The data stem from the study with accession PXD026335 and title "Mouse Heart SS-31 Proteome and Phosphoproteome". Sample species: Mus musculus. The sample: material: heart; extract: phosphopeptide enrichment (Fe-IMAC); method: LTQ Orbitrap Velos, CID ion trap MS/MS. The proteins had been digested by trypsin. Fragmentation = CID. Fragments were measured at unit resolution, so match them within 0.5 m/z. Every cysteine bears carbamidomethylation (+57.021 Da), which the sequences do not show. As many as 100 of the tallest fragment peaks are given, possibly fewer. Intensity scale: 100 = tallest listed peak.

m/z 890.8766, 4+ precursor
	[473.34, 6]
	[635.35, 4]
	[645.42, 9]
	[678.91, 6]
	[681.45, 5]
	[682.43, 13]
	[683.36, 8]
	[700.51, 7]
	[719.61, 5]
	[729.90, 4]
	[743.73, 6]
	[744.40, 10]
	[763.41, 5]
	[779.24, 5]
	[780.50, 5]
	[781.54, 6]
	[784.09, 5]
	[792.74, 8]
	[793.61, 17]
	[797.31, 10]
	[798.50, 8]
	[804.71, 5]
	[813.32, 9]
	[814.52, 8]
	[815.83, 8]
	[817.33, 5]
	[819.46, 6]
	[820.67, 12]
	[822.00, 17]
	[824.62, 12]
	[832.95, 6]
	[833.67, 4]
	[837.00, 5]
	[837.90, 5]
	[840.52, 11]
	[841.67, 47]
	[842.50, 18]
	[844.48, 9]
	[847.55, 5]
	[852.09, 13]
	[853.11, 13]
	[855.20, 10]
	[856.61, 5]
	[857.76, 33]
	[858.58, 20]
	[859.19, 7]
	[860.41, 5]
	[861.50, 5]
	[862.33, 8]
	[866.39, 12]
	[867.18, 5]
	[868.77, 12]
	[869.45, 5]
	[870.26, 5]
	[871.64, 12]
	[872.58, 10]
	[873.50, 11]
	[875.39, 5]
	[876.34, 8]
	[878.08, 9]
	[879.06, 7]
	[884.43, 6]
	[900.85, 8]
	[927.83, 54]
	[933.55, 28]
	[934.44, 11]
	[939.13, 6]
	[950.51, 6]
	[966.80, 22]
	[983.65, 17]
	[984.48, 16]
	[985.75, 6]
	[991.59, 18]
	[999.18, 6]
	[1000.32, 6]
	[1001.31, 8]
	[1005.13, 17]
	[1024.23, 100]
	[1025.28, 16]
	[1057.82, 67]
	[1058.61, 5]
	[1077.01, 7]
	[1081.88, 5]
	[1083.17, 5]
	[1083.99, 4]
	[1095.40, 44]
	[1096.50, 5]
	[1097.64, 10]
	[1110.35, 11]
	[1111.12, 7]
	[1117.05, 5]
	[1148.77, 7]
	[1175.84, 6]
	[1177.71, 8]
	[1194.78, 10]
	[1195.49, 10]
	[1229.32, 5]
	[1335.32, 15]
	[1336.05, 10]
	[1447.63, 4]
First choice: none found